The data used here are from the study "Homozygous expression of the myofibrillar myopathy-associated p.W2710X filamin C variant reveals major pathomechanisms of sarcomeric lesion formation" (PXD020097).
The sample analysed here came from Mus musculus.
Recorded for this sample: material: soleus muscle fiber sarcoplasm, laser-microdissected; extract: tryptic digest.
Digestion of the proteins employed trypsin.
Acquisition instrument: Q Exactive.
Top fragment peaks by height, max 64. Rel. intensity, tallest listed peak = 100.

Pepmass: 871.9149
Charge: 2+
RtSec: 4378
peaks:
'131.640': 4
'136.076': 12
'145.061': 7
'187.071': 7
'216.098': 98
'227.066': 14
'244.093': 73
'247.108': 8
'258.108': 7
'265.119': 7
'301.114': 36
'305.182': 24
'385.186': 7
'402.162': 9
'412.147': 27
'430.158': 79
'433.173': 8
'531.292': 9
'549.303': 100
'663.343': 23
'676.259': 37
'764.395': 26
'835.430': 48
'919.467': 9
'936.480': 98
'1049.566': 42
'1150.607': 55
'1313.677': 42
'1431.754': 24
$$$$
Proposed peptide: (cam)-DAGEYTITATNPFGTK
Reliability: fair, 65%
Lower-ranked matches: D(cam)AGEYTITATNPFGTK (speculative, 5%)
Peak annotations, assuming the first:
| m/z | ion |
|---|---|
| 549.303 | y5 |
| 936.480 | y9 |
| 216.098 | a2 |
| 430.158 | b4 |
| 244.093 | b2 |
| 1150.607 | y11 |
| 835.430 | y8 |
| 1313.677 | y12 |
| 1049.566 | y10 |
| 676.259 | b6-H2O |
| 301.114 | b3 |
| 412.147 | b4-H2O |
| 764.395 | y7 |
| 305.182 | y3 |
| 663.343 | y6 |
| 136.076 | immonium Y |
| 402.162 | a4 |
| 531.292 | y5-H2O |
| 247.108 | int. YT-H2O |
| 265.119 | int. YT |
| 187.071 | int. GE |
| 258.108 | int. AGE |
| 145.061 | a1 |